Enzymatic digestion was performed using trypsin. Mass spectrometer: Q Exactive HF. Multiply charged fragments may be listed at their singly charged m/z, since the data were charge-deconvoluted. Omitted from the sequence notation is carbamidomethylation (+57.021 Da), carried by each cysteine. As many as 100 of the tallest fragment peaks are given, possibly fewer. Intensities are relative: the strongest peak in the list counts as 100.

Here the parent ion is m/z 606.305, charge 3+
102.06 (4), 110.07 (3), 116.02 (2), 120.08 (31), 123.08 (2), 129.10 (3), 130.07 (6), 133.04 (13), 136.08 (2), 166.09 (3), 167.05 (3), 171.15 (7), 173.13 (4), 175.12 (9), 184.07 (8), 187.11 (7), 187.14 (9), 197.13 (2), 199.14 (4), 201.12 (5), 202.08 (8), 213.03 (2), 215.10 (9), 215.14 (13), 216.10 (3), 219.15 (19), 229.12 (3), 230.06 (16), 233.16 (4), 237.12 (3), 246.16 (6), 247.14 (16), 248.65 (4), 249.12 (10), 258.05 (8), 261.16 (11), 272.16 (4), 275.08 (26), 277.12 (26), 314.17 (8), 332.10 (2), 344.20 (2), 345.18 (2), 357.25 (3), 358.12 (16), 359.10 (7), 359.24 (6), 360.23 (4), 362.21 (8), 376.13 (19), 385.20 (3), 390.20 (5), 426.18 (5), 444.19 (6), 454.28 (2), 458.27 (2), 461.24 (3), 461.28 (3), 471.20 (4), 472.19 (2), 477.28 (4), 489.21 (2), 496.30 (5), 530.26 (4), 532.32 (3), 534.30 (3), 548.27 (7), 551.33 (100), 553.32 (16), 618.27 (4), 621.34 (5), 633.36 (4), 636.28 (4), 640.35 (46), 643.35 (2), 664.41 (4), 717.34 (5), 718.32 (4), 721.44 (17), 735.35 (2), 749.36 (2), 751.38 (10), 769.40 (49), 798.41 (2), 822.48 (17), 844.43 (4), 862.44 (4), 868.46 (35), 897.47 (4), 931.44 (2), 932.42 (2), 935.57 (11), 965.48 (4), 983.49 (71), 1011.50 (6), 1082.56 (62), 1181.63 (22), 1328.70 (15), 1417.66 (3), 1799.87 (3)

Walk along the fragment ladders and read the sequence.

For the precursor at m/z 606.305 in charge state 3+, the neutral mass is 1815.893 Da.

y series, C-terminal residue first, counted from water plus a proton (19.018):
y1 175.12: +156.10 = R
y2 246.16: +71.04 = A
y3 359.24: +113.08 = L/I
y4 496.30: +137.06 = H
y5 553.32: +57.02 = G
y6 640.35: +87.03 = S
y7 769.40: +129.05 = E
y8 868.46: +99.06 = V
y9 983.49: +115.03 = D
y10 1082.56: +99.07 = V
y11 1181.63: +99.07 = V
y12 1328.70: +147.07 = F
Last y ion to whole peptide (MH+): 488.20 = a stretch of undetermined residues

b ions: N-terminus first, starting mass one proton (1.007):
b2 275.08: +274.07 = a mass that would fit C(+57.02) + N
b3 376.13: +101.05 = T
b4 489.21: +113.08 = L/I
b5 636.28: +147.07 = F
b6 735.35: +99.07 = V

Partial sequence: [274.07 Da]TLFVVDVESGHLAR. L = Leu or Ile.

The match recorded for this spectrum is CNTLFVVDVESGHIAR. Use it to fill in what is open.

C[Carbamidomethyl]N accounts for the 274.07 gap (calc. 274.074).
Peptide mass: 1815.894 Da (calculated).

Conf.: 0.99
Marked peaks:
175.12  y1
246.16  y2
359.24  y3
496.30  y4
248.65  y4^2
553.32  y5
640.35  y6
769.40  y7
385.20  y7^2
868.46  y8
983.49  y9
1082.56  y10
1181.63  y11
1328.70  y12
275.08  b2
376.13  b3
489.21  b4
636.28  b5
735.35  b6
751.38  y7-18
965.48  y9-18
258.05  b2-17
358.12  b3-18
359.10  b3-17
471.20  b4-18
472.19  b4-17
618.27  b5-18
717.34  b6-18
718.32  b6-17
931.44  b8-18
932.42  b8-17
133.04  a1
171.15  int VV-28
187.11  int VD-28
187.14  int TL-28
197.13  int TL-18
199.14  int VV
201.12  int VE-28
215.10  int VD
215.14  int TL
216.10  int NT
219.15  int FV-28
229.12  int VE
233.16  int LF-28
247.14  int FV
261.16  int LF
314.17  int VVD
344.20  int TLF-18
360.23  int LFV
362.21  int TLF
461.24  int FVVD
461.28  int TLFV
102.06  immonium E
110.07  immonium H
120.08  immonium F